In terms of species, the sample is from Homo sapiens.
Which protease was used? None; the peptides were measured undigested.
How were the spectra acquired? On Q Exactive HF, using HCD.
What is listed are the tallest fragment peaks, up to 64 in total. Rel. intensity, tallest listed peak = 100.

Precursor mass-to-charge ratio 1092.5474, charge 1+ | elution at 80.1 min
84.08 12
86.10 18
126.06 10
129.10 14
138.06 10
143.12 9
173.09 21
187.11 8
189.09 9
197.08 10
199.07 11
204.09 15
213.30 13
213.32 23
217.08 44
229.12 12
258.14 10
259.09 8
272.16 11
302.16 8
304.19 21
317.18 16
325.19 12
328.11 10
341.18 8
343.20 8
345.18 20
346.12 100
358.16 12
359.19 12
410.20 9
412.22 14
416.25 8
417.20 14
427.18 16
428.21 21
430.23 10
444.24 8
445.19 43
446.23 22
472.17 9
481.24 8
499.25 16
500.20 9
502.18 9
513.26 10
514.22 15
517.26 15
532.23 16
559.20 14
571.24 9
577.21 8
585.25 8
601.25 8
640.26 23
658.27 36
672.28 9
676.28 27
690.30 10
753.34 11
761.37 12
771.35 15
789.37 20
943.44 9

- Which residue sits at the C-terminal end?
  L/I, leucine or isoleucine.

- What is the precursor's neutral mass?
  Take the m/z, subtract 1.00728, multiply what remains by 1, and you get 1091.540 Da.

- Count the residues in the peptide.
  Length: 11 residues.

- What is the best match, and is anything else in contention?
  {"SEEVSSGITAL": "99%"}

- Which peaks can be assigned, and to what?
  immonium L/I = 86.10 | a2 = 189.09 | b2 = 217.08 | int SGI = 258.14 | int GIT = 272.16 | y3 = 304.19 | int GITA = 343.20 | int SSGI = 345.18 | b3 = 346.12 | int EEV = 358.16 | int SGIT = 359.19 | a4 = 417.20 | b4 = 445.19 | b5-H2O = 514.22 | b5 = 532.23 | b6-H2O = 601.25 | b7-H2O = 658.27 | b7 = 676.28 | a8 = 761.37 | b8-H2O = 771.35 | b8 = 789.37 | b10-H2O = 943.44

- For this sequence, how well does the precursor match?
  Since the calculated m/z is 1092.5419, the error works out to +5.0 ppm.

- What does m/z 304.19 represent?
  Peak at m/z 304.19, assigned y3: the last 3 residues (TAL), charge 1+.

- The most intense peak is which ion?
  Identity of m/z 346.12: b3 - the first 3 residues (SEE), charge 1+.